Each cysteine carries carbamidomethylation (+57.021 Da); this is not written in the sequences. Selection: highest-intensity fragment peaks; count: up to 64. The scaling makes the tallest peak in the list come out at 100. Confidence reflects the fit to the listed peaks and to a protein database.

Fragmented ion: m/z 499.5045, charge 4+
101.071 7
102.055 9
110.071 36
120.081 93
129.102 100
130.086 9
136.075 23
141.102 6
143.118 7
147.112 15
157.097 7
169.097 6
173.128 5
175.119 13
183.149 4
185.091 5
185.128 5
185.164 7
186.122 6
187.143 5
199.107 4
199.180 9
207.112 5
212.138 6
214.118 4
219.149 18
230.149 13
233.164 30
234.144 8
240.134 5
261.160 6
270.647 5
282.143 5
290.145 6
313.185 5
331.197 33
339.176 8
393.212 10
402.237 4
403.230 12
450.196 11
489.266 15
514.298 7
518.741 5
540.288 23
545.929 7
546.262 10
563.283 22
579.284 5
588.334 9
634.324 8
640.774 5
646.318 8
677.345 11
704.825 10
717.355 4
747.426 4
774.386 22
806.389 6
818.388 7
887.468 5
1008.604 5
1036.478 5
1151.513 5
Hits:
1. IFVGGIKEDTEEHHLRD - 50%
2. LFVGGIKEDTEEHHLRD - 50%
Leucine and isoleucine cannot be told apart here.
Fragment matches (best match): [(102.055, "imm(E)"), (110.071, "imm(H)"), (120.081, "imm(F)"), (214.118, "VGG internal"), (233.164, "a2"), (261.160, "b2"), (270.647, "y4++"), (290.145, "y2"), (339.176, "y5++"), (403.230, "y3"), (518.741, "y8++"), (540.288, "y4"), (545.929, "y14+++"), (546.262, "y14+++ iso1"), (640.774, "y10++"), (677.345, "y5"), (704.825, "y11++"), (806.389, "y6"), (818.388, "y14++"), (1036.478, "y8"), (1151.513, "y9")]

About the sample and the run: Organism of origin: Homo sapiens. These are HCD spectra.